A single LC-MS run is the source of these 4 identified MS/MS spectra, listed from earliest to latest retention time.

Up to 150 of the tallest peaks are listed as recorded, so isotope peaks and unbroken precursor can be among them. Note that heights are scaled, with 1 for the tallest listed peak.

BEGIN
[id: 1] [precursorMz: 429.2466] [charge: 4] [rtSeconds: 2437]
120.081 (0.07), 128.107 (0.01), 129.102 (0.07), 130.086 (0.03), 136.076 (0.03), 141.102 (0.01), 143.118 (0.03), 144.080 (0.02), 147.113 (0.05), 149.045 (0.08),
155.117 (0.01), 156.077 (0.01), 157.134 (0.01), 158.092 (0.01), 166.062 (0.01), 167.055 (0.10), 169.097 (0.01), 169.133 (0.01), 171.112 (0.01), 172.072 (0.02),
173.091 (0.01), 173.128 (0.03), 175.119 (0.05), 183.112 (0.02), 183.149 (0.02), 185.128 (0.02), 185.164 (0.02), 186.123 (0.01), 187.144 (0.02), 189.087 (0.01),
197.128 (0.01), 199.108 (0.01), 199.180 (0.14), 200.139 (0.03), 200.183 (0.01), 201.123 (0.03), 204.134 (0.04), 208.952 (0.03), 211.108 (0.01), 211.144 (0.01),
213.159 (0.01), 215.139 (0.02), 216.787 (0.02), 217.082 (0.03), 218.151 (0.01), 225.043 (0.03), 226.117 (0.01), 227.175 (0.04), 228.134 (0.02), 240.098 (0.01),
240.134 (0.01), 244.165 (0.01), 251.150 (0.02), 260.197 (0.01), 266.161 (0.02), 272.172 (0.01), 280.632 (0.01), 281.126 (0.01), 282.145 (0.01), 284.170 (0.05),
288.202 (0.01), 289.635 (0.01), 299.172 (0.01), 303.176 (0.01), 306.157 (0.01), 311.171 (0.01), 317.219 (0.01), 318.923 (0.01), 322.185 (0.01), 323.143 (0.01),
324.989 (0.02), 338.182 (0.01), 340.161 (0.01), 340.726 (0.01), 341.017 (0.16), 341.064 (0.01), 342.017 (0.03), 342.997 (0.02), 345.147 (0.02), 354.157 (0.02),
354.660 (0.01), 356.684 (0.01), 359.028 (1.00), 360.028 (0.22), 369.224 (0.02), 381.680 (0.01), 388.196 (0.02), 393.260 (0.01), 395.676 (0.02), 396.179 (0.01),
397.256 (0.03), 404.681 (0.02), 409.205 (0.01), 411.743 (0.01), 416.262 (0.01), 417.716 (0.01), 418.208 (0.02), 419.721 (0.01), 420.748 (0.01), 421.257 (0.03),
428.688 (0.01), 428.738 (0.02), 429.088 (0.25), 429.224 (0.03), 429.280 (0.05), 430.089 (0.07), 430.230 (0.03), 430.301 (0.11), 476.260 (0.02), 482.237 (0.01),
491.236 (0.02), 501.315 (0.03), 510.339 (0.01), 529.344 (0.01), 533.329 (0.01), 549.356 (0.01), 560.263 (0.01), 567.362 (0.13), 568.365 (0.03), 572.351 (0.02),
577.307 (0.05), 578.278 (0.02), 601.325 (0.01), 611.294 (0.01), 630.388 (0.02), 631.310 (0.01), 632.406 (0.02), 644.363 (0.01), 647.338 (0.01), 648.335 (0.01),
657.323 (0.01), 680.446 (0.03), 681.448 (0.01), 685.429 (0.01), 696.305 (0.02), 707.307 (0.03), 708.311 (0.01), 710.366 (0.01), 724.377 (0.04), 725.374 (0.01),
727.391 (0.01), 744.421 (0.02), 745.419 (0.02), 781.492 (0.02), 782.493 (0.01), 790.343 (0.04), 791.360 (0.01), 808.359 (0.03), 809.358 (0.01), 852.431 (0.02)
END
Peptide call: ILPAHGQSETIGILHK
Chance of being right: 99%
Cleavages seen: 8 of 15 | Taxon: Mus musculus | Order not shown by the fragments: P3-E9
Marked peaks: 147.113 [y_1]; 284.170 [y_2]; 397.256 [y_3]; 510.339 [y_4]; 567.362 [y_5]; 680.446 [y_6]; 340.726 [y_6++]; 781.492 [y_7]; 227.175 [b_2]; 129.102 [y_1-H2O]; 130.086 [y_1-NH3]; 266.161 [y_2-H2O]; 199.180 [a_2]; 200.183 [a_2 iso1]; 568.365 [y_5 iso1]; 681.448 [y_6 iso1]; 782.493 [y_7 iso1]

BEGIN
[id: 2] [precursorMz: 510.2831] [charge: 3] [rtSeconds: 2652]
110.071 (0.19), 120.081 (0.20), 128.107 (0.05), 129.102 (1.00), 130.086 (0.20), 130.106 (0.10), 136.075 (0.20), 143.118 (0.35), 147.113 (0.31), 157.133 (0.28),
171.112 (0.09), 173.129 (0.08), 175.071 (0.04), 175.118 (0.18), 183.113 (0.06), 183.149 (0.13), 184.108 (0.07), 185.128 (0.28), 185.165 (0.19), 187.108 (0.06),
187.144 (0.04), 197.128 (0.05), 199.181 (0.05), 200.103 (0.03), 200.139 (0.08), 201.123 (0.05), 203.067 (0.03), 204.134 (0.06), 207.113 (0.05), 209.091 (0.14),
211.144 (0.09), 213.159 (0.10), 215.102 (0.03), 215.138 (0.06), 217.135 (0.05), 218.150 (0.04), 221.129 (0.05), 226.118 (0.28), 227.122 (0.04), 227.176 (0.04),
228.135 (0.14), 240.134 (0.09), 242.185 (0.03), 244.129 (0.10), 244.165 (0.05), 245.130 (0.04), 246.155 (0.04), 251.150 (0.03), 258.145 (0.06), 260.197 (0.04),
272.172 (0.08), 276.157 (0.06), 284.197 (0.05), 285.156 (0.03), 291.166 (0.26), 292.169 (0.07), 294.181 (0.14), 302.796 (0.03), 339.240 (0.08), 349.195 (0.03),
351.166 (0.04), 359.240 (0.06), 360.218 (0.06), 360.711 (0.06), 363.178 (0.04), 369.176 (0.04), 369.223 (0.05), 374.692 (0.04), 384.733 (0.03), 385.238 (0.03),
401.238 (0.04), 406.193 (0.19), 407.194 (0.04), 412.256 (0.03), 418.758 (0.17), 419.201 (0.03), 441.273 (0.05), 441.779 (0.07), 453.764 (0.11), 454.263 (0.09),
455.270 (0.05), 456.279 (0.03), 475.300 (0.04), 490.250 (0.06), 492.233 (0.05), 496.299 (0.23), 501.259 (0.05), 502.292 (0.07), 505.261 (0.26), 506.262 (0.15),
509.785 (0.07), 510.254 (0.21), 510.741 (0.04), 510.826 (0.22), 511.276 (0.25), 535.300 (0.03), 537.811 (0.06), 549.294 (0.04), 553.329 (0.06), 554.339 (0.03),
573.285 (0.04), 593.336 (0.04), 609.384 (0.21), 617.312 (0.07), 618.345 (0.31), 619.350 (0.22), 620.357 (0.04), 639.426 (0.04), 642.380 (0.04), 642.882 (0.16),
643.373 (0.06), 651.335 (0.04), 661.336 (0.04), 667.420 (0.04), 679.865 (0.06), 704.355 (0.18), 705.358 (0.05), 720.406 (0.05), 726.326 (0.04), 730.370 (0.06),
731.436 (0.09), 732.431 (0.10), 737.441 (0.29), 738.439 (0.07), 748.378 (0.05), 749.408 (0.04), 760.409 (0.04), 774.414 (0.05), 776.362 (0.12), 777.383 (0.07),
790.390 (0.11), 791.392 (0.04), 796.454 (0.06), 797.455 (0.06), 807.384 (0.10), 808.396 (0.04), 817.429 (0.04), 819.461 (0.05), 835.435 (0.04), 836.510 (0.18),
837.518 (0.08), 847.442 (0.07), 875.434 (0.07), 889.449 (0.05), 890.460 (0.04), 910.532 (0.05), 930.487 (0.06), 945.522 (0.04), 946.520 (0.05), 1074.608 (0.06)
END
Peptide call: GLNLNKVGIQTDEK
Chance of being right: 99%
Cleavages seen: 8 of 13 | Taxon: Mus musculus | Order not shown by the fragments: G1-L2, L4-K6, I9-Q10, T11-D12
Marked peaks: 147.113 [y_1]; 276.157 [y_2]; 492.233 [y_4]; 790.390 [y_7]; 889.449 [y_8]; 679.865 [y_12++]; 171.112 [b_2]; 285.156 [b_3]; 796.454 [b_8]; 129.102 [y_1-H2O]; 130.086 [y_1-NH3]; 258.145 [y_2-H2O]; 618.345 [b_12-H2O++]; 143.118 [a_2]; 130.106 [y_1-H2O iso1]; 791.392 [y_7 iso1]; 797.455 [b_8 iso1]; 890.460 [y_8 iso1]
Probably mixed in: ALVQLHLAR/2 at m/z 510.82, with 175.118 [y_1]; 185.128 [b_2]; 246.155 [y_2]; 284.197 [b_3]; 359.240 [y_3]; 412.256 [b_4]; 496.299 [y_4]; 609.384 [y_5]; 737.441 [y_6]; 836.510 [y_7]

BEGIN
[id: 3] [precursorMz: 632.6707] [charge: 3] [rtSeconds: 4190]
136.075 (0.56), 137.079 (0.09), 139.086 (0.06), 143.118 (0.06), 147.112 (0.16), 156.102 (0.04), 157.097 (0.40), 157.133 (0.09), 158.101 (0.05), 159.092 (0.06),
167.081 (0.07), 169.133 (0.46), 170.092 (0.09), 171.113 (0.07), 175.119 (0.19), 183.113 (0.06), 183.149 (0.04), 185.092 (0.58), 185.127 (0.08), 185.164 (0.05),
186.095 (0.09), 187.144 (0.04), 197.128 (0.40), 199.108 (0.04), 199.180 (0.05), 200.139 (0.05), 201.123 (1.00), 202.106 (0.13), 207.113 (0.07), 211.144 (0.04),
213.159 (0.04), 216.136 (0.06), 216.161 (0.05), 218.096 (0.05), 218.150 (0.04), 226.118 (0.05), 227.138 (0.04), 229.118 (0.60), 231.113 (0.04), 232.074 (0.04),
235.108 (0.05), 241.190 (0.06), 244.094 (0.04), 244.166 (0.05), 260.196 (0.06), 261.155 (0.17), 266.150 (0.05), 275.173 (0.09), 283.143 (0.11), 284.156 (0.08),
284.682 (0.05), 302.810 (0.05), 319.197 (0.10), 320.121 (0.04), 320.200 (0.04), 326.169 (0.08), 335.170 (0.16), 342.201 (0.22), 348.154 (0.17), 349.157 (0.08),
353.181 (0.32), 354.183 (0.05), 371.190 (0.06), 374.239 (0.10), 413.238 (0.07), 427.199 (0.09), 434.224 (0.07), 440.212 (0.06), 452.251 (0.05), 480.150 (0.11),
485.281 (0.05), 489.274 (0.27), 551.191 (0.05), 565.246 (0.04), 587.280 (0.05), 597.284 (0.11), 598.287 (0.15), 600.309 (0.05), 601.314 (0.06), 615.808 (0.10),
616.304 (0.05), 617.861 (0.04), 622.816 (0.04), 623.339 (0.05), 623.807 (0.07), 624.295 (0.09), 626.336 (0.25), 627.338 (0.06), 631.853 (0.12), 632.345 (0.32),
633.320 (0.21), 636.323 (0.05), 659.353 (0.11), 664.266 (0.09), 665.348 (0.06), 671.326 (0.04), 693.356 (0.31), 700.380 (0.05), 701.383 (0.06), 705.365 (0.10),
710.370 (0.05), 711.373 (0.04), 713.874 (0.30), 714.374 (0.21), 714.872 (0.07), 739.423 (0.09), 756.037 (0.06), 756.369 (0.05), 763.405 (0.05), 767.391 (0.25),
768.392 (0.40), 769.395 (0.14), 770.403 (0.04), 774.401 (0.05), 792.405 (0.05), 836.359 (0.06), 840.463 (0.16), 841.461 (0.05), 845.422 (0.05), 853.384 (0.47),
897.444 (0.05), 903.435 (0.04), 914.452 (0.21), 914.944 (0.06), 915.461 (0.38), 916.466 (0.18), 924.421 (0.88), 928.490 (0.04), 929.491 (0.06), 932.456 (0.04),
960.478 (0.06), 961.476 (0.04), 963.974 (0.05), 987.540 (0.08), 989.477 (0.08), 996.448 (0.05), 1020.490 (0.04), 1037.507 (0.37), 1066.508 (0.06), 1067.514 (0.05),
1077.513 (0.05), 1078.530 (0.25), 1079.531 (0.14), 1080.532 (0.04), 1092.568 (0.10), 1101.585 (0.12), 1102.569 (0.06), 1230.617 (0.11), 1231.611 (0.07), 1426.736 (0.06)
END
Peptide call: LSFRARSTGQPQPGTHR
Chance of being right: 95%
Cleavages seen: 8 of 16 | Taxon: Mus musculus | Order not shown by the fragments: L1-S2, F3-S7, T8-Q10, T15-H16
Marked peaks: 175.119 [y_1]; 207.113 [y_3++]; 284.156 [y_5++]; 792.405 [y_7]; 1078.530 [y_10]; 201.123 [b_2]; 601.314 [b_11++]; 665.348 [b_12++]; 1426.736 [b_13]; 713.874 [b_13++]; 774.401 [y_7-H2O]; 903.435 [y_8-NH3]; 960.478 [y_9-NH3]; 183.113 [b_2-H2O]; 705.365 [b_13-NH3++]; 714.374 [b_13++ iso1]; 714.872 [b_13++ iso2]; 961.476 [y_9-NH3 iso1]; 1079.531 [y_10 iso1]; 1080.532 [y_10 iso2]

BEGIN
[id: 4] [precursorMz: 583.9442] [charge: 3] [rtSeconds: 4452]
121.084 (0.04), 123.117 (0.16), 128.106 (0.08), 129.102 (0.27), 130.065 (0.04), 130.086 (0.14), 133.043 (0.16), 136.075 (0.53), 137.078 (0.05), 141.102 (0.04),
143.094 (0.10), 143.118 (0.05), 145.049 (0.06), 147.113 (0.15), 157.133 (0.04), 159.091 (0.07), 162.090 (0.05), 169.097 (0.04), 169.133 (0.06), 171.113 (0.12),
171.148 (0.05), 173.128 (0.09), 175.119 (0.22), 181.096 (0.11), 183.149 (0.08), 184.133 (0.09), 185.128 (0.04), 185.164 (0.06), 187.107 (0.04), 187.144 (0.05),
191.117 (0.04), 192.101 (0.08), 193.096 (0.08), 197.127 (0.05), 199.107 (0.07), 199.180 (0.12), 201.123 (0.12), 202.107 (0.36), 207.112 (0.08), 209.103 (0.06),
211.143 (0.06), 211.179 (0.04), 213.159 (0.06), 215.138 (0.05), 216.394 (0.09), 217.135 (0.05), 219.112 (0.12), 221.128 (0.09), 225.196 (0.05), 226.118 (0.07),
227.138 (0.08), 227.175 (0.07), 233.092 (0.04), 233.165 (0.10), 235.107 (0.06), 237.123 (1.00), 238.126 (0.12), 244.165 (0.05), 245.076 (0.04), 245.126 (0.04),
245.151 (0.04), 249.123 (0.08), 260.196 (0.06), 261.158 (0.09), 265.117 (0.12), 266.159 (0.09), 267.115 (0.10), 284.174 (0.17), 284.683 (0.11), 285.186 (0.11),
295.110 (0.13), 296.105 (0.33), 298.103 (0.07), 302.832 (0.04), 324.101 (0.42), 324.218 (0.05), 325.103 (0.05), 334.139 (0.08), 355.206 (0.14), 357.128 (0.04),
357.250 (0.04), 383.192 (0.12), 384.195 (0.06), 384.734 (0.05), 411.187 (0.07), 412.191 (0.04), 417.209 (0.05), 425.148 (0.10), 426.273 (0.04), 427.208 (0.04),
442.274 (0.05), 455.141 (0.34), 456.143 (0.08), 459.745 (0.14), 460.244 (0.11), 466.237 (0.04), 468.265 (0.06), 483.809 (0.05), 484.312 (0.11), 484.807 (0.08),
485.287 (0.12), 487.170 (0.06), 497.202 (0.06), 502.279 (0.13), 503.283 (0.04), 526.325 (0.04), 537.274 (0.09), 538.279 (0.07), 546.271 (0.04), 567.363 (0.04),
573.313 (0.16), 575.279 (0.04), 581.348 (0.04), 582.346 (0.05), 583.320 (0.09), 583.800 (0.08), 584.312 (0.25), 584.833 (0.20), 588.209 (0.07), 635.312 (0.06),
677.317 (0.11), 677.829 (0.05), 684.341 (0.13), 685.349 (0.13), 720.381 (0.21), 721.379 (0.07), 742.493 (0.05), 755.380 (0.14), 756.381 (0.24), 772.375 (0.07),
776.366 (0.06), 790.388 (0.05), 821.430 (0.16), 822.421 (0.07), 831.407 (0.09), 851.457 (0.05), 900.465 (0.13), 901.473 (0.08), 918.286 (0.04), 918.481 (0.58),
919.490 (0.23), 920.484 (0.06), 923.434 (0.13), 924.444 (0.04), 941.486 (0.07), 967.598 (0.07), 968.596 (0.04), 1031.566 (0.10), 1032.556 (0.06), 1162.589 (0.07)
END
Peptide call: TYC(+57.02)YMLPTFAFAHK
Chance of being right: 99%
Cleavages seen: 12 of 13 | Taxon: Mus musculus | Order not shown by the fragments: T1-Y2
Marked peaks: 147.113 [y_1]; 284.174 [y_2]; 355.206 [y_3]; 502.279 [y_4]; 573.313 [y_5]; 720.381 [y_6]; 821.430 [y_7]; 918.481 [y_8]; 459.745 [y_8++]; 1031.566 [y_9]; 265.117 [b_2]; 425.148 [b_3]; 588.209 [b_4]; 129.102 [y_1-H2O]; 130.086 [y_1-NH3]; 266.159 [y_2-H2O]; 900.465 [y_8-H2O]; 237.123 [a_2]; 417.209 [internal PTFA]; 427.208 [internal AFAH]; 455.141 [internal C(+57.02)YM]; 133.043 [imm C(cam)]; 136.075 [imm Y]; 137.078 [imm Y iso1]; 238.126 [a_2 iso1]; 456.143 [internal C(+57.02)YM iso1]; 460.244 [y_8++ iso1]; 503.283 [y_4 iso1]; 721.379 [y_6 iso1]; 901.473 [y_8-H2O iso1]; 919.490 [y_8 iso1]

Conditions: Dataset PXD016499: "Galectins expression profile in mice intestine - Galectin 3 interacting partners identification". Organism(s): Mus musculus. Experimental condition: strain: C57BL/6; material: jejunum enterocytes. Proteolysis was carried out with trypsin. The data were collected using HCD fragmentation.